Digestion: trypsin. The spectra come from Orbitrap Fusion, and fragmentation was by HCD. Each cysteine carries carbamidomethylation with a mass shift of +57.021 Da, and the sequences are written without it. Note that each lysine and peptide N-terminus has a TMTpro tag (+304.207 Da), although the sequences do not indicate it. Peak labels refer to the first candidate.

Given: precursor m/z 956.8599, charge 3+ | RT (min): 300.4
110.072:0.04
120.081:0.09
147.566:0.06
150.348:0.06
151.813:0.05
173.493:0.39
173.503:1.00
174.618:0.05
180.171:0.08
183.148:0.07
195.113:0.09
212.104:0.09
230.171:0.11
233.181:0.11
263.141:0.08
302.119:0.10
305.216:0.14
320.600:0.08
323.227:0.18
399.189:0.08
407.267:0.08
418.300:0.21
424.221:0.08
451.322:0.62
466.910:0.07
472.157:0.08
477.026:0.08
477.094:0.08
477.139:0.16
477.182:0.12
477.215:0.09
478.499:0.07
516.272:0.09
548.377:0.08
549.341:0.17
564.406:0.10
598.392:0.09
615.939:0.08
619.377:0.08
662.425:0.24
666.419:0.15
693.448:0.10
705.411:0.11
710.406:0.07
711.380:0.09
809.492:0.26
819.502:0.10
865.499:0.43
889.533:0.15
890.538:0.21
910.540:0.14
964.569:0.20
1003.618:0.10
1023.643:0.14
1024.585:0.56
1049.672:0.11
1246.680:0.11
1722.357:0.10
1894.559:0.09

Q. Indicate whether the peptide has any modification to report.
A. Yes, list oxidation on M15.

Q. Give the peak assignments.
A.
- y1, 451.322
- y2, 564.406
- y3, 693.448
- y5, 865.499
- y6, 964.569
- b1, 418.300
- b2, 549.341
- b3, 662.425
- b4, 809.492
- b5, 910.540
- b7, 1024.585
- GGP internal, 212.104
- PGM[+15.9949] internal, 302.119
- PPTQ internal, 424.221
- imm. F, 120.081
- cleaved tag, 305.216

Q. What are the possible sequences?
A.
1) IMLFTGGPPTQGPGM[+15.9949]VVGDELK [very strong]